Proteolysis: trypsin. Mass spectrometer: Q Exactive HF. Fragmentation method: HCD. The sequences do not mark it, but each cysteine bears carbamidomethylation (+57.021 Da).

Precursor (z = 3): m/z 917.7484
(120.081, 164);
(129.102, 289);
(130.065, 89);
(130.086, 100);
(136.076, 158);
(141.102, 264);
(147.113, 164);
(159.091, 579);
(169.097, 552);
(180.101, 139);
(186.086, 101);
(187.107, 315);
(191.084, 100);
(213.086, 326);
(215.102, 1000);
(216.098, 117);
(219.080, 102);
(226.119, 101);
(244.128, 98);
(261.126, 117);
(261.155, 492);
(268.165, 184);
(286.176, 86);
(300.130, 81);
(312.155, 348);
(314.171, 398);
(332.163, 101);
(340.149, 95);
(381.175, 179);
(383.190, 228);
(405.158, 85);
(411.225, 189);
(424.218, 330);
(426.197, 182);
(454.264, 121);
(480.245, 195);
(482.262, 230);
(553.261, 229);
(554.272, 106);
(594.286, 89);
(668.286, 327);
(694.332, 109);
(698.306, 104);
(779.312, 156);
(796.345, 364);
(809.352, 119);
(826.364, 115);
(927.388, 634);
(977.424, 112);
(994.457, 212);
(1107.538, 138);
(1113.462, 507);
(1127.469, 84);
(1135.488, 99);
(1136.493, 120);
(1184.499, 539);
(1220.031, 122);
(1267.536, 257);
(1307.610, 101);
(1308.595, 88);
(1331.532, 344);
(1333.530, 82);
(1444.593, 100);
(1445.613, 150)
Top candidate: VDVPAPDVNTNGQIM(ox)AWMQDEYNK (confident, 99%)
Modifications: oxidation on M15
Formula: C118H179N31O41S2
Monoisotopic mass: 2750.2316 Da
Bond coverage: 16 of 23
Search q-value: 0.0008
Neutral mass: 2750.223 Da
Order not shown by the fragments: V1-D2, P6-D7, V8-Q13
Explained peaks: y1 147.113, y2 261.155, y3 424.218, y4 553.261, y5 668.286, y6 796.345, y7 927.388, y8 1113.462, y9 1184.499, y10 1331.532, y19(2+) 1135.488, b2 215.102, b3 314.171, b4 411.225, b5 482.262, b7 694.332, b13 1307.610, y1-18 129.102, y1-17 130.086, y2-17 244.128, y6-17 779.312, y10-64 1267.536, a2 187.107, a3 286.176, a5 454.264, int(PA-28) 141.102, int(PA) 169.097, int(GQ) 186.086, int(M(ox)A-28) 191.084, int(PD) 213.086, int(NT) 216.098, int(M(ox)A) 219.080, int(IM(ox)) 261.126, int(VPA) 268.165, int(NGQ) 300.130, int(DVP) 312.155, int(IM(ox)A) 332.163, int(PAPD) 381.175, int(DVPA) 383.190, int(M(ox)AW) 405.158, int(PDVN) 426.197, int(PAPDV) 480.245, int(PAPDVN) 594.286, imm Y 136.076, imm W 159.091